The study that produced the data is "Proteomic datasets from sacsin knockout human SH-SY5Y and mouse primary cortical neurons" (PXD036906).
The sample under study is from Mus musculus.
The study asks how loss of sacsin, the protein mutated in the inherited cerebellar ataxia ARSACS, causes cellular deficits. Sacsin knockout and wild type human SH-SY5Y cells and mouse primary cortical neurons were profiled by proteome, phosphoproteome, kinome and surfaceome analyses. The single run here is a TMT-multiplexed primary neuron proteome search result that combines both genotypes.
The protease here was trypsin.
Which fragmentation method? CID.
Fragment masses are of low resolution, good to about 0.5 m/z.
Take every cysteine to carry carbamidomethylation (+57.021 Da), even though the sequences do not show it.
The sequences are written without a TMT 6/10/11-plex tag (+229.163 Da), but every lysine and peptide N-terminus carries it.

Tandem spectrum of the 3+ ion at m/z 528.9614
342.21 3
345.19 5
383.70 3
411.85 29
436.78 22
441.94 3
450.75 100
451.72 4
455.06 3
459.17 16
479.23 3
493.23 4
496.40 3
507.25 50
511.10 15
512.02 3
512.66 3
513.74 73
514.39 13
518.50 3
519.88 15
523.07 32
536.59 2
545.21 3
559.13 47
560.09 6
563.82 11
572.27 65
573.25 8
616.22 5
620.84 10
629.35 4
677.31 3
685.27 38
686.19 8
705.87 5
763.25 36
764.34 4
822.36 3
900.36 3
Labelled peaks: [(450.75, "b6++"), (513.74, "y9++"), (572.27, "y5"), (507.25, "b7++"), (559.13, "b3"), (685.27, "y6"), (763.25, "b5"), (523.07, "parent-H2O+++"), (411.85, "y7++"), (459.17, "y4"), (563.82, "b8++"), (620.84, "y11++ or b9++"), (686.19, "y6 iso1"), (573.25, "y5 iso1"), (560.09, "b3 iso1"), (705.87, "b11++"), (616.22, "b4"), (764.34, "b5 iso1"), (677.31, "b10++"), (822.36, "y7"), (900.36, "b6")]
Leading candidate: DVDGFHIINIGR - 0.99
Elemental formula: C68[13C]4H114N19[15N]O20; Explained intensity: 83%; Protein: Bifunctional methylenetetrahydrofolate dehydrogenase/cyclohydrolase 2, mitochondrial (Mthfd2l, D3YZG8); Organism: Mus musculus